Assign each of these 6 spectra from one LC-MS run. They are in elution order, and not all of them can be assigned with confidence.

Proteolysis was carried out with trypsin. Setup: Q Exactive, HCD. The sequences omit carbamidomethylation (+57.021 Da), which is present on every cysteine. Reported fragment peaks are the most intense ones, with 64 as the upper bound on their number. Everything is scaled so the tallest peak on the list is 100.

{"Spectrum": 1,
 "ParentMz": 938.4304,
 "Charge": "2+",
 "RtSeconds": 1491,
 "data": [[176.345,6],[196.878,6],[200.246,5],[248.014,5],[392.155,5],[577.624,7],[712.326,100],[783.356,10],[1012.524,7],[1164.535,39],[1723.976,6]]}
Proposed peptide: no confident match

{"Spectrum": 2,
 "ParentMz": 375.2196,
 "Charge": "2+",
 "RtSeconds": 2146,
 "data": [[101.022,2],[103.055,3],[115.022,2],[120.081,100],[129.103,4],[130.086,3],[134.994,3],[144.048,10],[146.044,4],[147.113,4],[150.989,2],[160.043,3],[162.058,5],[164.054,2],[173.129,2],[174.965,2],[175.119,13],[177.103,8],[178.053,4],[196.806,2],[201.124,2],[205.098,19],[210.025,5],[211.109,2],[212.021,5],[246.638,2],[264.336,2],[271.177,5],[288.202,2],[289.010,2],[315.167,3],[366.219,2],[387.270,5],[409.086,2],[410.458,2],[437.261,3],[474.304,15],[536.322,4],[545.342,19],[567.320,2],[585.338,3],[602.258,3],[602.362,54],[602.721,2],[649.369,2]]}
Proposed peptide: FGASVIR [98%]
Peak identities: 120.08 [imm F], 602.36 [y6], 205.10 [b2], 545.34 [y5], 474.30 [y4], 175.12 [y1], 177.10 [a2], 387.27 [y3], 271.18 [y2-NH3], 315.17 [internal GASV], 585.34 [y6-NH3], 288.20 [y2], 366.22 [precursor-H2O²⁺]

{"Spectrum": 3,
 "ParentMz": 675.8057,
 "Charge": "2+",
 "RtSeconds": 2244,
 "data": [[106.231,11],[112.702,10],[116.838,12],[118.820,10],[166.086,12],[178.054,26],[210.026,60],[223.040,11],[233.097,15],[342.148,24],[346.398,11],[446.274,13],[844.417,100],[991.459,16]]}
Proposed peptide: EMVM[+15.9949]PGEDASLR [90%]
Peak identities: 844.42 [y8], 342.15 [b3-H2O], 991.46 [y9], 233.10 [a2], 446.27 [y4]

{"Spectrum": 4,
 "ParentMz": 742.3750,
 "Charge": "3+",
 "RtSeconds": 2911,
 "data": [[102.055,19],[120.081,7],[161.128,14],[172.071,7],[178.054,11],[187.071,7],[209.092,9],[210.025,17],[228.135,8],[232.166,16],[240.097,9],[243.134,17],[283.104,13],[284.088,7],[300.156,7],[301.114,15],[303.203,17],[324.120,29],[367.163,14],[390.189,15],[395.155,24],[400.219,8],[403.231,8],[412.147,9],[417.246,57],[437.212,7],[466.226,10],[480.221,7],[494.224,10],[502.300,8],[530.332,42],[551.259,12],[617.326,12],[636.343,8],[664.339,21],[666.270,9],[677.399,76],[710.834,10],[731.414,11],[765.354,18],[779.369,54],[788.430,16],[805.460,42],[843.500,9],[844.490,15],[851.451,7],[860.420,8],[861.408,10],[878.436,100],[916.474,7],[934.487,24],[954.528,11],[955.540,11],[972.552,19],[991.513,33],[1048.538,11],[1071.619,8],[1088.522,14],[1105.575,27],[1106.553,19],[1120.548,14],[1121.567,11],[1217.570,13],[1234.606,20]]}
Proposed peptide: ENKTLYELEEHIPPDLER [30%]
Peak identities: 878.44 [b7], 417.25 [y3], 991.51 [b8], 1105.58 [y9], 1234.61 [y10], 102.06 [a1], 1120.55 [b9], 1217.57 [y10-NH3], 1048.54 [y17²⁺], 861.41 [b7-NH3], 860.42 [b7-H2O], 400.22 [y3-NH3]

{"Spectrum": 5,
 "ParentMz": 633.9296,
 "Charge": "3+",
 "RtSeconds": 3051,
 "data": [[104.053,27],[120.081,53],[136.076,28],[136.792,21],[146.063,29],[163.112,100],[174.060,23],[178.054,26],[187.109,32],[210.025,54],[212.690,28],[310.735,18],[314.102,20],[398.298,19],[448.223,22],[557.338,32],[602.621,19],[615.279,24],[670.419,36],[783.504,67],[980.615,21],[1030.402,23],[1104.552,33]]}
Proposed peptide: no reliable match

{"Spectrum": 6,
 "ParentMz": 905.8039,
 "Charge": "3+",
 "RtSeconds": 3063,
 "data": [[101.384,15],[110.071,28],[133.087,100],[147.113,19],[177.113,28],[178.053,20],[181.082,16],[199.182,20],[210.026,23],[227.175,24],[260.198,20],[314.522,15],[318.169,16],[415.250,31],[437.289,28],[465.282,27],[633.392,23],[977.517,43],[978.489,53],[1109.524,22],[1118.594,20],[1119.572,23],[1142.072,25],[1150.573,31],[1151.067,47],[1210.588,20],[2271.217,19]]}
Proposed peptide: unidentified